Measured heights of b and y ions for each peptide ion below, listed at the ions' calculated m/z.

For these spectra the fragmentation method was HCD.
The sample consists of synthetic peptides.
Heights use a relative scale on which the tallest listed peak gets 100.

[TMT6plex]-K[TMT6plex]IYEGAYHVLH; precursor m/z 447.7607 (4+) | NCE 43
156.077 [100] <y1>
525.323 [44] <b5^2+>
496.813 [34] <b4^2+>
350.760 [33] <b2^2+>
432.291 [29] <b3^2+>
269.161 [27] <y2>
294.218 [27] <b1^2+>
253.148 [16] <y4^2+>
560.842 [15] <b6^2+>
368.229 [8] <y3>
401.205 [4] <y10^3+>
587.428 [4] <b1>
505.288 [3] <y4>
642.374 [3] <b7^2+>
334.679 [2] <y5^2+>
1049.640 [2] <b5>
1120.677 [2] <b6>
700.512 [1] <b2>

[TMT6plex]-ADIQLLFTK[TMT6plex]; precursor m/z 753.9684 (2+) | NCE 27
416.234 [100] <b2>
624.392 [55] <y3>
737.476 [43] <y4>
770.461 [43] <b5>
1091.703 [43] <y7>
376.276 [41] <y1>
477.323 [41] <y2>
883.545 [38] <b6>
529.318 [35] <b3>
657.377 [33] <b4>
978.619 [25] <y6>
850.560 [24] <y5>
301.207 [23] <b1>
1030.613 [19] <b7>
1206.729 [13] <y8>
1131.661 [10] <b8>

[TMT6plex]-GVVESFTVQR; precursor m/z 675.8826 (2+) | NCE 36
701.403 [100] <b5>
614.371 [95] <b4>
175.119 [93] <y1>
949.519 [81] <b7>
848.472 [78] <b6>
737.394 [69] <y6>
386.260 [67] <b2>
965.505 [59] <y8>
485.328 [49] <b3>
287.192 [43] <b1>
1176.646 [41] <b9>
866.437 [35] <y7>
1048.588 [24] <b8>
1064.573 [22] <y9>
303.178 [12] <y2>
503.294 [12] <y4>
402.246 [10] <y3>
650.362 [7] <y5>

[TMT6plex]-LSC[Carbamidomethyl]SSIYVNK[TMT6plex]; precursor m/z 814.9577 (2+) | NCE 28
343.254 [100] <b1>
490.319 [94] <y2>
752.450 [88] <y4>
877.465 [72] <b6>
1286.661 [70] <y9>
376.276 [60] <y1>
589.387 [54] <y3>
1139.597 [46] <b8>
1040.528 [45] <b7>
764.381 [42] <b5>
430.286 [33] <b2>
677.349 [26] <b4>
1039.599 [26] <y7>
590.317 [25] <b3>
952.567 [24] <y6>
865.534 [22] <y5>
1253.640 [22] <b9>

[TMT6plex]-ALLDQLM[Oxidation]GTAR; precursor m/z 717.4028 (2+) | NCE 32
642.402 [100] <b4>
301.207 [41] <b1>
792.403 [34] <y7>
414.291 [31] <b2>
175.119 [29] <y1>
770.461 [29] <b5>
883.545 [24] <b6>
527.375 [22] <b3>
1133.598 [11] <y10>
404.225 [10] <y4>
907.430 [10] <y8>
1020.514 [9] <y9>
246.156 [7] <y2>
1259.687 [7] <b10>
1030.580 [6] <b7>
551.261 [3] <y5>
1087.602 [3] <b8>
1188.650 [3] <b9>
347.204 [1] <y3>

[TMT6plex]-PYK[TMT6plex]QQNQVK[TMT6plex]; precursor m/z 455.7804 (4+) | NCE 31
376.276 [100] <y1>
475.344 [66] <y2>
424.276 [52] <b3^2+>
488.305 [45] <b4^2+>
609.356 [28] <b6^2+>
552.334 [25] <b5^2+>
603.403 [22] <y3>
717.446 [19] <y4>
673.385 [12] <b7^2+>
359.226 [8] <y4^2+>

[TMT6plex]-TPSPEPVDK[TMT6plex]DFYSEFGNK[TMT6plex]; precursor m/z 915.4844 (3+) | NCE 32
331.218 [100] <b1>
1207.618 [65] <y17^2+>
846.953 [61] <y10^2+>
1002.528 [39] <y13^2+>
762.919 [37] <b10^2+>
910.483 [33] <y6>
1115.575 [26] <y15^2+>
741.398 [22] <b5>
376.276 [21] <y1>
694.409 [21] <y4>
1052.546 [21] <b8>
1220.615 [21] <y8>
515.303 [18] <b3>
547.340 [18] <y3>
904.467 [12] <y11^2+>
1073.547 [11] <y7>
836.453 [10] <b11^2+>
917.985 [9] <b12^2+>
1026.022 [9] <b14^2+>
823.451 [8] <y5>
1159.091 [8] <y16^2+>
490.319 [6] <y2>
705.406 [6] <b9^2+>
961.501 [5] <b13^2+>
1335.642 [5] <y9>
838.451 [4] <b6>
1099.557 [4] <b15^2+>
1185.089 [4] <b17^2+>
937.519 [3] <b7>
1067.049 [2] <y14^2+>
1692.900 [2] <y10>
954.001 [1] <y12^2+>
1128.067 [1] <b16^2+>
1524.831 [1] <b10>
1807.927 [1] <y11>

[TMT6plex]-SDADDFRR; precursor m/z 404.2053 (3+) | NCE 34
239.648 [100] <y3^2+>
297.161 [27] <y4^2+>
733.320 [27] <b5>
432.229 [23] <b2>
390.193 [20] <y6^2+>
175.119 [17] <y1>
618.293 [16] <b4>
503.266 [7] <b3>
317.202 [3] <b1>
518.748 [3] <b7^2+>
166.114 [1] <y2^2+>
354.675 [1] <y5^2+>
447.707 [1] <y7^2+>
478.288 [1] <y3>

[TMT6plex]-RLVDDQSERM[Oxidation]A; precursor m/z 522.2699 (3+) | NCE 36
414.742 [100] <b5^2+>
357.229 [63] <b4^2+>
586.809 [15] <b8^2+>
478.772 [11] <b6^2+>
737.325 [7] <y6>
193.639 [4] <b1^2+>
609.266 [4] <y5>
852.352 [4] <y7>

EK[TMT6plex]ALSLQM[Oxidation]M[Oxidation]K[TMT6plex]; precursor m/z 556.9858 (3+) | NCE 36
556.306 [100] <y7^2+>
376.276 [32] <y1>
558.345 [31] <b3>
758.461 [23] <b5>
523.311 [19] <y2>
671.429 [18] <b4>
487.308 [17] <b2>
871.545 [10] <b6>
670.347 [9] <y3>
335.677 [8] <y3^2+>
798.405 [6] <y4>
379.734 [4] <b5^2+>
999.604 [3] <b7>
262.159 [2] <y2^2+>
399.706 [2] <y4^2+>
456.248 [2] <y5^2+>
500.305 [2] <b7^2+>
911.489 [2] <y5>